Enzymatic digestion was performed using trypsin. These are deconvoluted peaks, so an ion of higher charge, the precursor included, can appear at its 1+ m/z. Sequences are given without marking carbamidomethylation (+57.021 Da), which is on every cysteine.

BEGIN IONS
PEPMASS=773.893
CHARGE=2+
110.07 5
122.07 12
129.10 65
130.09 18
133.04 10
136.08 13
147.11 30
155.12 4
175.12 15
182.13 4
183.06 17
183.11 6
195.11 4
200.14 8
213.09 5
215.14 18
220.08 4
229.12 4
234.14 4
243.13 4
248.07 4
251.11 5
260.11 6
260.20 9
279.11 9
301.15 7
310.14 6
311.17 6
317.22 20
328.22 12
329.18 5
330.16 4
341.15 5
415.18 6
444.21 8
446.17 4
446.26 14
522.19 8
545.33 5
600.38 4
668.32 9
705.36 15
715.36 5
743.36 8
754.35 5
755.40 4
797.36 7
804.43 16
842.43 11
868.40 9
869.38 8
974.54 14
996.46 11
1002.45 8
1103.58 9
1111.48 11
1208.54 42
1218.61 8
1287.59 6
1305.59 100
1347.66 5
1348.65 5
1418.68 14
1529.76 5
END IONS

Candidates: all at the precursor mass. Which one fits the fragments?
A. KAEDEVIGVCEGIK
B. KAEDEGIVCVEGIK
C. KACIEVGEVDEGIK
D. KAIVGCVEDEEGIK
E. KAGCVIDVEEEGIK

Candidate B, KAEDEGIVCVEGIK.

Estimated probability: 0.99
Fragment annotation:
  147.11 y1 +K
  260.20 y2 +I
  317.22 y3 +G
  446.26 y4 +E
  545.33 y5 +V
  705.36 y6 +C
  804.43 y7 +V
  974.54 y9 +GI
  1103.58 y10 +E
  1218.61 y11 +D
  1347.66 y12 +E
  1418.68 y13 +A
  200.14 b2 +KA
  329.18 b3 +E
  444.21 b4 +D
  743.36 b7 +EGI
  842.43 b8 +V
  1002.45 b9 +C
  1287.59 b12 +VEG
  129.10 y1-H2O
  130.09 y1-NH3
  182.13 b2-H2O
  183.11 b2-NH3
  311.17 b3-H2O
  715.36 a7
  415.18 int. DEGI
  446.17 int. CVEG
  133.04 immonium C(cam)
  1348.65 y12 isotope